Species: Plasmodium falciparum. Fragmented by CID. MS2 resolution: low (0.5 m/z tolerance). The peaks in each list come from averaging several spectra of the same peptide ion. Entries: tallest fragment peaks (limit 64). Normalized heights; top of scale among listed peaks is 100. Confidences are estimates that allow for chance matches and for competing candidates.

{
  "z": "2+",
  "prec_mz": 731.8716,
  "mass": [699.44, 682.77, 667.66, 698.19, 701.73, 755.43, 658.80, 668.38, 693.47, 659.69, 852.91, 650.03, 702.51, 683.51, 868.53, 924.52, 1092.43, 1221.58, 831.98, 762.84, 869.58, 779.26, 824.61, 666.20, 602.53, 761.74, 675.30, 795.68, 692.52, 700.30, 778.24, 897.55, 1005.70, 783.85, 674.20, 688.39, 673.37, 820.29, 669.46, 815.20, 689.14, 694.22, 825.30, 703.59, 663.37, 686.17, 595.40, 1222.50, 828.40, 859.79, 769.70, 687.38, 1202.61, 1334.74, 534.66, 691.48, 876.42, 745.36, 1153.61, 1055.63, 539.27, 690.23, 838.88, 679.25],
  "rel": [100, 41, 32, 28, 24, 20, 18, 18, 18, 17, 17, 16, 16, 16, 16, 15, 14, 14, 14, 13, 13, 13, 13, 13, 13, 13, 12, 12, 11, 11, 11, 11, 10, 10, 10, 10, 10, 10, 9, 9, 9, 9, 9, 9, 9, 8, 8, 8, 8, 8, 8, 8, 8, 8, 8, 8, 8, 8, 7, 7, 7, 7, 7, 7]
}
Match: KIESHLSEMFNK
Assignment confidence: 0.99
Alternative assignments: none
PTMs: none
Molecular formula: C64H103N17O20S
Monoisotopic mass: 1461.7286 Da
Intensity explained: 22%
Order not shown by the fragments: S4-H5, N11-K12
Peak annotations:
| m/z | ion |
|---|---|
| 539.27 | y4 |
| 595.40 | b5 |
| 667.66 | y11 2+ |
| 668.38 | y5 |
| 669.46 | y5 isotope |
| 691.48 | b6-NH3 |
| 755.43 | y6 |
| 868.53 | y7 |
| 924.52 | b8 |
| 1055.63 | b9 |
| 1092.43 | y9 |
| 1202.61 | b10 |
| 1221.58 | y10 |
| 1222.50 | y10 isotope |
| 1334.74 | y11 |